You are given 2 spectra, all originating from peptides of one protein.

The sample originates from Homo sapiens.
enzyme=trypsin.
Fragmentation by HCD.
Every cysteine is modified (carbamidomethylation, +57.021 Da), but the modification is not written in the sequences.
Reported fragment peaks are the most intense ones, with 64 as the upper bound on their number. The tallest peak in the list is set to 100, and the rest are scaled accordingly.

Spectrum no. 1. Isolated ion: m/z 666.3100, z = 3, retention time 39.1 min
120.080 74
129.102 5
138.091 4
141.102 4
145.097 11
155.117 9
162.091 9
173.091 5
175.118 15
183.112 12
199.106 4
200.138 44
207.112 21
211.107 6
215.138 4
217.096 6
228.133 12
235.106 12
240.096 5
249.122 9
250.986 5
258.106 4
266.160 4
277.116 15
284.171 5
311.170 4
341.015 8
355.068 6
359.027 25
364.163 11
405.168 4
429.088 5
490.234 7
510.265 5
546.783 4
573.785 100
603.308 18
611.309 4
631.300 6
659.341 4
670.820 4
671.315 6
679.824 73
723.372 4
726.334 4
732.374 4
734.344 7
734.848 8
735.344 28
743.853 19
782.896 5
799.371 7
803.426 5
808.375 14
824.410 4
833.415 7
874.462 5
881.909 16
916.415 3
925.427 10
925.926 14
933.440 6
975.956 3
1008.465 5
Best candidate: FSFEQPDGRAQMPTTER [99%]
Fragment ions: 120.080 -> imm F, 175.118 -> y1, 199.106 -> internal PT, 207.112 -> a2, 217.096 -> b2-18, 235.106 -> b2, 240.096 -> internal EQ-18, 249.122 -> internal FE-28, 258.106 -> internal EQ, 277.116 -> internal FE, 364.163 -> b3-18, 573.785 -> y10^2, 603.308 -> y5, 631.300 -> y11^2, 670.820 -> y12-18^2, 671.315 -> y12-17^2, 679.824 -> y12^2, 734.344 -> y6, 734.848 -> y13-18^2, 735.344 -> y13-17^2, 743.853 -> y13^2, 799.371 -> y14-18^2, 808.375 -> y14^2, 881.909 -> y15^2, 916.415 -> y8-17, 925.427 -> y16^2, 925.926 -> y16^2 isotope, 933.440 -> y8

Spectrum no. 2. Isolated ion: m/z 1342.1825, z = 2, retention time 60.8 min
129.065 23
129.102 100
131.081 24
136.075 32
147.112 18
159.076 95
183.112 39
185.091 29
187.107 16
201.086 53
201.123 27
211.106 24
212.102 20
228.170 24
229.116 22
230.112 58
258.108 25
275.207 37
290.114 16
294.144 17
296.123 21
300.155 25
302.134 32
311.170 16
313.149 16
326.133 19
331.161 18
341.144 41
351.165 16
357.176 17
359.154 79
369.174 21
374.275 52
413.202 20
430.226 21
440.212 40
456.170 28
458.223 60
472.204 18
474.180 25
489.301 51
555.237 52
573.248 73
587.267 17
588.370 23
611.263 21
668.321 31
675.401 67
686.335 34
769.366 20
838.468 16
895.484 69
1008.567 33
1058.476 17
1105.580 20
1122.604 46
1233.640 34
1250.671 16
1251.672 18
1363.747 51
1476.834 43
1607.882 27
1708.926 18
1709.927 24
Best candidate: TGAEVDITGMTMLLQNLGYSVDVKK [99%]
Fragment ions: 129.065 -> internal GA, 129.102 -> y1-18, 131.081 -> a2, 136.075 -> imm Y, 147.112 -> y1, 159.076 -> b2, 187.107 -> internal SV, 201.086 -> internal AE, 201.123 -> internal EV-28, 211.106 -> internal EV-18, 212.102 -> b3-18, 228.170 -> internal VK, 229.116 -> internal EV, 230.112 -> b3, 258.108 -> internal GAE, 275.207 -> y2, 290.114 -> internal TGM, 300.155 -> internal AEV, 302.134 -> internal SVD, 331.161 -> a4, 341.144 -> b4-18, 357.176 -> internal GAEV, 359.154 -> b4, 374.275 -> y3, 430.226 -> a5, 440.212 -> b5-18, 458.223 -> b5, 489.301 -> y4, 555.237 -> b6-18, 573.248 -> b6, 588.370 -> y5, 668.321 -> b7-18, 675.401 -> y6, 686.335 -> b7, 769.366 -> b8-18, 838.468 -> y7, 895.484 -> y8, 1008.567 -> y9, 1058.476 -> b11-18, 1105.580 -> y10-17, 1122.604 -> y10, 1233.640 -> y11-17, 1250.671 -> y11, 1251.672 -> y11 isotope, 1363.747 -> y12, 1476.834 -> y13, 1607.882 -> y14, 1708.926 -> y15, 1709.927 -> y15 isotope

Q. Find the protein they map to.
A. Caspase-1 (CASP1, P29466).

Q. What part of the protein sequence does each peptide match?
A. TGAEVDITGMTMLLQNLGYSVDVKK (180-204), FSFEQPDGRAQMPTTER (375-391).

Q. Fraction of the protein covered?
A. 42 of 404 residues covered (10%).